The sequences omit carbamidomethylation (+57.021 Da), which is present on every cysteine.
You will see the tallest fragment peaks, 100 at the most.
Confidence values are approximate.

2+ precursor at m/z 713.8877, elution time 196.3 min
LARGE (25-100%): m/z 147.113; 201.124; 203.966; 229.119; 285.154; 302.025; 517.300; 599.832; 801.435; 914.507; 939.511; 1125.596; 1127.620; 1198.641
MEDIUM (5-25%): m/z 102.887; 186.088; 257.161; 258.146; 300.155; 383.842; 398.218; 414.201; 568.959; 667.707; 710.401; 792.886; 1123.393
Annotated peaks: [(201.124, "a2"), (229.119, "b2"), (914.507, "y7"), (801.435, "y6"), (599.832, "y10++"), (1198.641, "y10"), (147.113, "y1"), (517.300, "y4"), (285.154, "internal-ANV"), (1127.620, "y9"), (186.088, "internal-AN"), (258.146, "y2-NH3"), (414.201, "b4"), (257.161, "y2-H2O"), (398.218, "internal-LFH"), (300.155, "b3")]
ID: DIANVLFHLEQK (confidence 99%)
Modified residues: none; Monoisotopic mass: 1425.7616 Da; Share of listed intensity explained: 62%; Backbone bonds with an ion: 7 of 11; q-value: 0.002; Protein's organism: Homo sapiens; Neutral mass: 1425.761 Da; Specificity: one end was not made by the enzyme; Residues the ladder does not order: D1-I2, F7-H8, L9-Q11

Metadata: Species sampled: Homo sapiens. Sample details: run type: pooled QC; method: Q Exactive HF-X, label-free data-dependent acquisition, unfractionated. Peptides were produced with trypsin as the protease. Fragmented using HCD.